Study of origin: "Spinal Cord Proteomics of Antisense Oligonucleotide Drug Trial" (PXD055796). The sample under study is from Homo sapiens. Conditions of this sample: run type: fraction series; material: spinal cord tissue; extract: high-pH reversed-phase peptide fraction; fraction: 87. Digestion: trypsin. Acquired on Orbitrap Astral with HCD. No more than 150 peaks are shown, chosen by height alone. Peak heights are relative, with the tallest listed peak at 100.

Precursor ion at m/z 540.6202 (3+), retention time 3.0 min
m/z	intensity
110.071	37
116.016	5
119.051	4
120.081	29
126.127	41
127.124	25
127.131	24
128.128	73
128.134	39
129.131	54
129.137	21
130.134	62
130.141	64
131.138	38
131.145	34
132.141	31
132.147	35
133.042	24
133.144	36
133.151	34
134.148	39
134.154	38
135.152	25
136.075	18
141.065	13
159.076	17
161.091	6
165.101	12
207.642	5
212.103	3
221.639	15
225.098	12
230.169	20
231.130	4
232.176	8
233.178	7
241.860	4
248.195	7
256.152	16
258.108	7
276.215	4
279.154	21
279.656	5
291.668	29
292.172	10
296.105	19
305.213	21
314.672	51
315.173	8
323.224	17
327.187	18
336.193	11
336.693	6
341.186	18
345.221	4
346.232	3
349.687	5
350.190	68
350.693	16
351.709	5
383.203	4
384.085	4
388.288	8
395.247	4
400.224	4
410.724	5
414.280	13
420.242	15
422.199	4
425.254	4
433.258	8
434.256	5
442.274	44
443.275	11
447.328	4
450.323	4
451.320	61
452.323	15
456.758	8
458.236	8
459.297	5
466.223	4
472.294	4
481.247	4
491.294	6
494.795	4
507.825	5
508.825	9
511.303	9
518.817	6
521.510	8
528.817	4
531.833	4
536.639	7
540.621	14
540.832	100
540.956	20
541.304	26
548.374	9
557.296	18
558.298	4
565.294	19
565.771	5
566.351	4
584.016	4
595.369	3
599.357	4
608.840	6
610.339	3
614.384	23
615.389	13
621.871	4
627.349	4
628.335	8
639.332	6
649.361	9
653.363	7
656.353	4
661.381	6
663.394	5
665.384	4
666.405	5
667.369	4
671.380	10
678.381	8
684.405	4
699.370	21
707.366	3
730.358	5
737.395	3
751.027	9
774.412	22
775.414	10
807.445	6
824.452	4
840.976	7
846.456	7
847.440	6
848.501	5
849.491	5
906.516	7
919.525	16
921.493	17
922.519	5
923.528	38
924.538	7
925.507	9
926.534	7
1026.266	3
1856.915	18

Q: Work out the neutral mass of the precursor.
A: In daltons, 1618.839, from (m/z − 1.00728) × 3.

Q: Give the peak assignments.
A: 110.071 is immonium H; 120.081 is immonium F; 126.127 is reporter; 127.124 is reporter; 127.131 is reporter; 128.128 is reporter; 128.134 is reporter; 129.131 is reporter; 129.137 is reporter; 130.134 is reporter; 130.141 is reporter; 131.138 is reporter; 131.145 is reporter; 132.141 is reporter; 132.147 is reporter; 133.042 is immonium C(cam); 133.144 is reporter; 133.151 is reporter; 134.148 is reporter; 134.154 is reporter; 135.152 is reporter; 136.075 is immonium Y; 221.639 is b1^2+; 258.108 is int. N(deam)AA; 279.154 is b2^2+; 279.656 is b2^2+ iso1; 305.213 is intact tag; 314.672 is b3^2+; 315.173 is b3^2+ iso1; 341.186 is b4-18^2+; 350.190 is b4^2+; 350.693 is b4^2+ iso1; 414.280 is a1; 442.274 is b1; 443.275 is b1 iso1; 451.320 is y1; 452.323 is y1 iso1; 540.621 is precursor^3+; 540.956 is precursor^3+ iso1; 557.296 is b2; 558.298 is b2 iso1; 614.384 is y2; 615.389 is y2 iso1; 628.335 is b3; 671.380 is a4; 699.370 is b4; 774.412 is y3; 775.414 is y3 iso1; 846.456 is b5; 921.493 is y4

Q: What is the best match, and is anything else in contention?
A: (tmtpro)-HN(deam)AAFC(cam)YK(tmtpro)
Probability correct: 0.99
Runners-up: none in contention

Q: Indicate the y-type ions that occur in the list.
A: y1, y2, y3 and y4.

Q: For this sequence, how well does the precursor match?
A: Calc. m/z 540.6214, error -2.2 ppm.

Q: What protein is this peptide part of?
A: Sorbitol dehydrogenase (SORD, Q00796), residues 135 to 142.